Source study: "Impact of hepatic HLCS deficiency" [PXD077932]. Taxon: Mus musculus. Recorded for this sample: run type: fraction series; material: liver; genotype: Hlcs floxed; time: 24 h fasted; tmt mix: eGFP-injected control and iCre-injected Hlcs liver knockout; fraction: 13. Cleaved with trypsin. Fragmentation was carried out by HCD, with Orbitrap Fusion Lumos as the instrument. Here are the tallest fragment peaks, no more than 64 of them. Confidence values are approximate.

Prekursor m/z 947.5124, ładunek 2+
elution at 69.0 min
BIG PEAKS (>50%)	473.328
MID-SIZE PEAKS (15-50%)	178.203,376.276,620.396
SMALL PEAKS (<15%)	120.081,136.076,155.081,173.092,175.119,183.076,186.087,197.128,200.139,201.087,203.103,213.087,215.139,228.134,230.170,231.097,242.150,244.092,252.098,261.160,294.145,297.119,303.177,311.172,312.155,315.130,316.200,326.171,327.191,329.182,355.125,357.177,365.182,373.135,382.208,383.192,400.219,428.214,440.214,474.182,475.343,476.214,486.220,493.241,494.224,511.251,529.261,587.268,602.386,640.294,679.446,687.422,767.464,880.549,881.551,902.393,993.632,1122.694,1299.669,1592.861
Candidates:
- EANLTEDQILFFPK[TMT6plex] [99%]
PTMs: a TMT 6/10/11-plex tag on K14
Precursor error: +0.8 ppm
Cleavages seen: 10 of 13
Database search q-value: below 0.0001
Order taken from the database: E1-A2, E6-Q8
Peak annotations:
ion	m/z
y1	376.276
y2	473.328
y3	620.396
y4	767.464
y5	880.549
y6	993.632
b2	201.087
b3	315.130
b4	428.214
b5	529.261
y3-H2O	602.386
b2-H2O	183.076
b3-H2O	297.119
b5-H2O	511.251
b6-H2O	640.294
a2	173.092
a4	400.219
AN internal	186.087
LT-H2O internal	197.128
NL-CO internal	200.139
TE-CO internal	203.103
TE-H2O internal	213.087
LT internal	215.139
NL internal	228.134
TE internal	231.097
QI internal	242.150
DQ internal	244.092
LF internal	261.160
NLT-H2O internal	311.172
NLT internal	329.182
EDQ-H2O internal	355.125
DQI internal	357.177
EDQ internal	373.135
TEDQ internal	474.182
EDQI internal	486.220
F immonium	120.081
tag ion	230.170
y5 iso1	881.551